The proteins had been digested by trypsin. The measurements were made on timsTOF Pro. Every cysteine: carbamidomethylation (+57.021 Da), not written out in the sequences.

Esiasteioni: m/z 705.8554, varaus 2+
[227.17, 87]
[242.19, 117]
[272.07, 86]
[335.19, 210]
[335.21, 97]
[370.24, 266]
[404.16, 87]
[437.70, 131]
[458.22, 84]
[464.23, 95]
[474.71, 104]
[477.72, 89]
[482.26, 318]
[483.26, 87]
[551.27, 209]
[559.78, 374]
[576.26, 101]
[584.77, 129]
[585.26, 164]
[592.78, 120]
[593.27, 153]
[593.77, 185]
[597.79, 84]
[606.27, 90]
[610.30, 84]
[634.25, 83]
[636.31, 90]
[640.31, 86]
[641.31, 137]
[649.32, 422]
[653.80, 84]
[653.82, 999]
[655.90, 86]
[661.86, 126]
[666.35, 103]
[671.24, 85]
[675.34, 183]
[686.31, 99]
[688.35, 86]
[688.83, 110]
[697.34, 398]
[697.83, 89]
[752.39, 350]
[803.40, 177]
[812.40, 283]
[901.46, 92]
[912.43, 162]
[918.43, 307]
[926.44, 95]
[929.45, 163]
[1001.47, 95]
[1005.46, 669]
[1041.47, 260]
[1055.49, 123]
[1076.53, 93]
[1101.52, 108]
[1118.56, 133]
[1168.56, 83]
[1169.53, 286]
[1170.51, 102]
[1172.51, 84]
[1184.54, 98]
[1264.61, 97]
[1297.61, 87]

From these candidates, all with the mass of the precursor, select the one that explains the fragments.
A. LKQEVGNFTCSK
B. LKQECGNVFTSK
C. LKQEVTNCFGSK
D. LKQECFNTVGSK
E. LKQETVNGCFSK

B, which is LKQECGNVFTSK. Matched ions (b and y): 9 for A, 14 for B, 9 for C, 10 for D and 9 for E.

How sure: very high
Peak identities: 242.19 [b2], 335.19 [y3], 370.24 [b3], 482.26 [y4], 576.26 [y10-H2O^2+], 585.26 [y10^2+], 640.31 [y11-H2O^2+], 641.31 [b5-H2O], 649.32 [y11^2+], 697.34 [prec-NH3^2+], 752.39 [y7], 901.46 [a8], 912.43 [y8], 929.45 [b8], 1041.47 [y9], 1076.53 [b9], 1169.53 [y10], 1264.61 [b11], 1297.61 [y11]